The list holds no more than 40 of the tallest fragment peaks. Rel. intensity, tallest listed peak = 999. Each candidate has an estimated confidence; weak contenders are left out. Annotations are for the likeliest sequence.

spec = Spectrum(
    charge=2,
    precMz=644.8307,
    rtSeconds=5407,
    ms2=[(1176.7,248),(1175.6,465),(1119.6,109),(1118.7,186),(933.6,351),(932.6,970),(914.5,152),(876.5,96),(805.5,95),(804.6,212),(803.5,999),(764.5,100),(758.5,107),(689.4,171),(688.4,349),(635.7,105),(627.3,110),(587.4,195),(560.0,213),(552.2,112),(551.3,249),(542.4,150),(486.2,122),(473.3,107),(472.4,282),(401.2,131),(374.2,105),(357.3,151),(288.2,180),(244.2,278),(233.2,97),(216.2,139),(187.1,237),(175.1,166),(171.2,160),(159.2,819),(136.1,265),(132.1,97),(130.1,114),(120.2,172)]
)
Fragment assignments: 175.1 (y1), 288.2 (y2), 401.2 (y3), 472.4 (y4), 587.4 (y5), 688.4 (y6), 803.5 (y7), 932.6 (y8), 1118.7 (y9), 560.0 (y9^2+), 1175.6 (y10), 171.2 (b2), 357.3 (b3), 486.2 (b4), 914.5 (y8-H2O), 635.7 (p-H2O^2+), 159.2 (immonium W), 473.3 (y4 13C), 689.4 (y6 13C), 804.6 (y7 13C), 933.6 (y8 13C), 1119.6 (y9 13C), 1176.7 (y10 13C)
Best candidate: IGWEDTDALLR - high
PTMs: none
Chemical formula: C57H89N15O19
Calculated monoisotopic mass: 1287.6459 Da
Precursor mass error: +0.7 ppm
Bond coverage: 10 of 10
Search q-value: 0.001
Order not fixed by the main ion series: none

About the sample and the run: The proteins were cleaved with trypsin. Spectra were acquired by HCD fragmentation; the instrument was Orbitrap Fusion. Fragment tolerance: 0.5 m/z.